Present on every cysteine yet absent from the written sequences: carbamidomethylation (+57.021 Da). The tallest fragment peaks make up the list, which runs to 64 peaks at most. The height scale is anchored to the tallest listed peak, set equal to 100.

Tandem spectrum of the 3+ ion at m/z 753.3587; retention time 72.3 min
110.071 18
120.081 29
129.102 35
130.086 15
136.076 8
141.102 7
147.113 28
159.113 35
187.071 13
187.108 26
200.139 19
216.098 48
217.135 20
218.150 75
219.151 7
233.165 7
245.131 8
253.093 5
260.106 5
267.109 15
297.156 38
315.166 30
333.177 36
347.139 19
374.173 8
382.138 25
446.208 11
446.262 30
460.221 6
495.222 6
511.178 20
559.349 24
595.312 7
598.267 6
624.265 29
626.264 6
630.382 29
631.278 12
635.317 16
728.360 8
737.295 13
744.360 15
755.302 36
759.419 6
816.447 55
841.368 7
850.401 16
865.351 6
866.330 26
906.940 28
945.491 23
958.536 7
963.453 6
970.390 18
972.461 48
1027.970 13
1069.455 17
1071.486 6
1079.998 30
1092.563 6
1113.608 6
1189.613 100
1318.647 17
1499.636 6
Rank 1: VSQMIEDHEPFEGEALLDAK, secure, 99%
Chemical formula: C98H152N24O35S
Error: -1.3 ppm
Protein's organism: Solanum lycopersicum
Peak assignments:
- y1, 147.113
- y2, 218.150
- y3, 333.177
- y4, 446.262
- y5, 559.349
- y6, 630.382
- y7, 759.419
- y8, 816.447
- y9, 945.491
- y10, 1092.563
- y11, 1189.613
- y11^2+, 595.312
- y12, 1318.647
- y13^2+, 728.360
- y15^2+, 850.401
- y16^2+, 906.940
- y17^2+, 972.461
- y19^2+, 1079.998
- b2, 187.108
- b3, 315.166
- b4, 446.208
- b9, 1069.455
- b13, 1499.636
- b17^2+, 963.453
- y1-H2O, 129.102
- y1-NH3, 130.086
- y2-H2O, 200.139
- y18-NH3^2+, 1027.970
- y19-NH3^2+, 1071.486
- b3-H2O, 297.156
- b15-H2O^2+, 841.368
- a2, 159.113
- int EG, 187.071
- int SQ, 216.098
- int MI-CO, 217.135
- int MI, 245.131
- int DH, 253.093
- int QM, 260.106
- int HE, 267.109
- int SQM, 347.139
- int MIE, 374.173
- int EDH, 382.138
- int SQMI, 460.221
- int IEDH, 495.222
- int EDHE, 511.178
- int PFEGEA, 631.278
- imm(H), 110.071
- imm(F), 120.081

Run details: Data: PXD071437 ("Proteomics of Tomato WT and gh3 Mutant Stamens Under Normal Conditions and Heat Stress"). Species sampled: Solanum lycopersicum. Sample conditions: strain: Micro-Tom; material: stamens from 10 mm floral buds. Proteins were cut into peptides with trypsin. Acquired on Q Exactive.